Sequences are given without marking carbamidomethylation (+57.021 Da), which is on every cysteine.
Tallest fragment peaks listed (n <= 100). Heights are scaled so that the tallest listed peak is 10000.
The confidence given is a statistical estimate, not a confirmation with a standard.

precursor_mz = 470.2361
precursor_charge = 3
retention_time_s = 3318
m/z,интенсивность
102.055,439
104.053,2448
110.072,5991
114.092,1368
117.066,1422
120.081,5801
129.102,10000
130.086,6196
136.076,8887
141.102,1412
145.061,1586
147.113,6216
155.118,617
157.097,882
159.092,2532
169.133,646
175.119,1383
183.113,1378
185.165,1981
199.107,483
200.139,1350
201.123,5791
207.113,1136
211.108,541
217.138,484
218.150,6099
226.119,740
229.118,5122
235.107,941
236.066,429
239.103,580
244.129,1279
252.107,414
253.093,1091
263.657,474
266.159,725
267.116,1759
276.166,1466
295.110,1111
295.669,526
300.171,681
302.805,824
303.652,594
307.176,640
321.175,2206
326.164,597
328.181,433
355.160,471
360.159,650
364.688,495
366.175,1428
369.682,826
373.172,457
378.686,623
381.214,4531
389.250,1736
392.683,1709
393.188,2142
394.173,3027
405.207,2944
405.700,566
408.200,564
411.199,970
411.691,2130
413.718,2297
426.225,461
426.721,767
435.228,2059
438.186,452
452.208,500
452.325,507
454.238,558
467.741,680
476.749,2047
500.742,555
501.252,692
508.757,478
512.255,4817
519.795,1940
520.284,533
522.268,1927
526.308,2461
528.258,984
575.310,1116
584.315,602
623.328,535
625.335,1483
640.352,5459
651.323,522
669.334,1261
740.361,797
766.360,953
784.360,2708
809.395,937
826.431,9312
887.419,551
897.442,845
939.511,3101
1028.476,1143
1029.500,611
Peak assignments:
147.113  y1 +K
218.150  y2 +A
381.214  y3 +Y
512.255  y4 +M
625.335  y5 +L
740.361  y6 +D
887.419  y7 +F
394.173  b3 +[+27.9949]-LDH
522.268  b4 +K
669.334  b5 +F
784.360  b6 +D
392.683  b6++
897.442  b7 +L
1028.476  b8 +M
129.102  y1-H2O
130.086  y1-NH3
200.139  y2-H2O
201.123  y2-NH3
239.103  b2-H2O
651.323  b5-H2O
326.164  b5-H2O++
766.360  b6-H2O
114.092  a1
229.118  a2
366.175  a3
207.113  internal-YA-CO
235.107  internal-YA
253.093  internal-DH
266.159  internal-HK
267.116  internal-MY-CO
295.110  internal-MY
360.159  internal-DLM
528.258  internal-DHKF
104.053  immonium M
110.072  immonium H
120.081  immonium F
136.076  immonium Y
Putative peptide: [+27.9949]-LDHKFDLMYAK, 85%; alternatively none of these, 15%
Modifications: formylation on the N-terminus
Molecular formula: C65H97N15O18S
Precursor mass error: +0.6 ppm
Cleavages seen: 8 of 10
Observed mass: 1407.686 Da
Order taken from the database: L1-H3

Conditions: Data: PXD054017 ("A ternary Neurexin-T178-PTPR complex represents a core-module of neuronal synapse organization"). The study's record names Mus musculus and Rattus norvegicus. Proteolysis: trypsin.